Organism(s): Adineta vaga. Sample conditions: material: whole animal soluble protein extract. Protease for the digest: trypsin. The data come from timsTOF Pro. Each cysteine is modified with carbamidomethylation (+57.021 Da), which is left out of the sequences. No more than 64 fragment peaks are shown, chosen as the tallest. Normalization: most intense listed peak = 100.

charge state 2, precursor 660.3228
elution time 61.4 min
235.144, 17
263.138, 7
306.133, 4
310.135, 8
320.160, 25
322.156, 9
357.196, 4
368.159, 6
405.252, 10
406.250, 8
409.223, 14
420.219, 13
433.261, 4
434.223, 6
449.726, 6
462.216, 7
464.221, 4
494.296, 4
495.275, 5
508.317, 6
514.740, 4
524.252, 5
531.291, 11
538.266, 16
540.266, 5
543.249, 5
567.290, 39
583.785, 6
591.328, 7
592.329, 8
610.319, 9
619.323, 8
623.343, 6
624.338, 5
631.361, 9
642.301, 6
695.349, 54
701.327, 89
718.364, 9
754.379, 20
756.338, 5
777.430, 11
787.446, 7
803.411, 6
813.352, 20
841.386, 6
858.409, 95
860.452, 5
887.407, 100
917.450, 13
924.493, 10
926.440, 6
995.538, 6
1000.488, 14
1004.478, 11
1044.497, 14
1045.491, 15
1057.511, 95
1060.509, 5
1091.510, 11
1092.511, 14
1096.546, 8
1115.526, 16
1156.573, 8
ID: YVGLWYEAYR - high
Modified residues: none | Elemental formula: C65H86N14O16 | Theoretical neutral mass: 1318.6346 Da | Precursor mass error: -2.7 ppm | Matched intensity: 40% | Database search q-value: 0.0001 | Precursor neutral mass: 1318.631 Da
Explained peaks: {"235.144": "a2", "263.138": "b2", "320.160": "b3", "409.223": "y3", "538.266": "y4", "591.328": "a5", "619.323": "b5", "701.327": "y5", "887.407": "y6", "1000.488": "y7", "1057.511": "y8", "1156.573": "y9"}